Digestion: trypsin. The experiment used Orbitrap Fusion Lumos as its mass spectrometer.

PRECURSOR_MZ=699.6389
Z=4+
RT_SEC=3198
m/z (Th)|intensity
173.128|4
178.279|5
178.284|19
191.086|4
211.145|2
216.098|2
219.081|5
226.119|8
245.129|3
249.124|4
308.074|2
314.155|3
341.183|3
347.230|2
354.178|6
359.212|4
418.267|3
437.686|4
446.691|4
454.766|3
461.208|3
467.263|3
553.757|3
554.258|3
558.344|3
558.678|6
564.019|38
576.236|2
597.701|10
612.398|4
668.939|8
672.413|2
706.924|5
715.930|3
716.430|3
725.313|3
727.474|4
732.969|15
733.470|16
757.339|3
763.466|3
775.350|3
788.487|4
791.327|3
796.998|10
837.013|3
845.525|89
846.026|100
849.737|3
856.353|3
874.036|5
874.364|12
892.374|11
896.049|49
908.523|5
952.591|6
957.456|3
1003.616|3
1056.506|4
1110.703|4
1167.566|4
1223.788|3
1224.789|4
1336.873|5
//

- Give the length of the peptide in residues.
  Length: 25 residues.

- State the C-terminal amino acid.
  Lysine, i.e. K.

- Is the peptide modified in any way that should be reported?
  The answer is no.

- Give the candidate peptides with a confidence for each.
  MSIQDTESITPQQLINIRPVIASIK
Estimated confidence: confident, 99%
Alternative assignments: nothing close

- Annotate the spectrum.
  191.086 is a2; 219.081 is b2; 226.119 is PQ internal; 314.155 is b3-H2O; 347.230 is y3; 354.178 is PQQ internal; 418.267 is y4; 467.263 is PQQL internal; 564.019 is y15 3+; 597.701 is y16 3+; 612.398 is y11 2+; 668.939 is y12 2+; 727.474 is y7; 732.969 is y13 2+; 733.470 is y13 2+ isotope; 788.487 is y14-NH3 2+; 796.998 is y14 2+; 837.013 is y15-NH3 2+; 845.525 is y15 2+; 846.026 is y15 2+ isotope; 874.364 is b8-H2O; 892.374 is b8; 896.049 is y16 2+; 952.591 is y17 2+; 1110.703 is y10; 1223.788 is y11; 1224.789 is y11 isotope; 1336.873 is y12

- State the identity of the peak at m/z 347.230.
  The peak at m/z 347.230 is assigned to y3, which represents the last 3 residues (SIK), charge 1+.

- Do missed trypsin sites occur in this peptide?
  Count: 0.

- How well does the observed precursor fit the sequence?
  The error is +0.1 ppm, given a calculated m/z of 699.6388.